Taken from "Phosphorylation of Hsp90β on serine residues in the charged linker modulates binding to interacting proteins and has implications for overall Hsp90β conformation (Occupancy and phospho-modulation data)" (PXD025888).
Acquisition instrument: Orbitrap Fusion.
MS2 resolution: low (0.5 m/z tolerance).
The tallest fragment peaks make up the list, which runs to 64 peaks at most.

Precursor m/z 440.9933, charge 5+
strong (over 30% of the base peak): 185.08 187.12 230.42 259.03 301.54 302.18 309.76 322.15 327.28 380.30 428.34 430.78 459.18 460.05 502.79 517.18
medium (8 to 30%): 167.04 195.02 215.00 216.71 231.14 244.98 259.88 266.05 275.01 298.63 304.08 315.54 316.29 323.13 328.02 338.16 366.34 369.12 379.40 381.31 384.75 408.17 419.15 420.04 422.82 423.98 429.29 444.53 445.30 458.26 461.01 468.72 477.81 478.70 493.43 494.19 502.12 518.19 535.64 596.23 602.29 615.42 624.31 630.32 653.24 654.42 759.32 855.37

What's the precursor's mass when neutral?
First m/z − 1.00728, then × 5: 2199.930 Da.

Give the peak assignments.
y1-H2O at 167.04, y1 at 185.08, b4++ or y3++ at 230.42, b5++ at 259.03, b2 at 266.05, y4++ at 298.63, y2-H2O at 304.08, y2 at 322.15, y5++ at 327.28, b7++ at 380.30, y6++ at 384.75, y7++ at 428.34, y3 at 459.18, b9++ at 502.12, b5 at 517.18, b5 M+1 at 518.19, y4 at 596.23, a6 at 602.29, b11++ at 624.31, b6 at 630.32, y5 at 653.24, y5 M+1 at 654.42, b7 at 759.32, y7 at 855.37

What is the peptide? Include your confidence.
HQGHGIEEDEDVSDGHHHR(+10.01) (secure)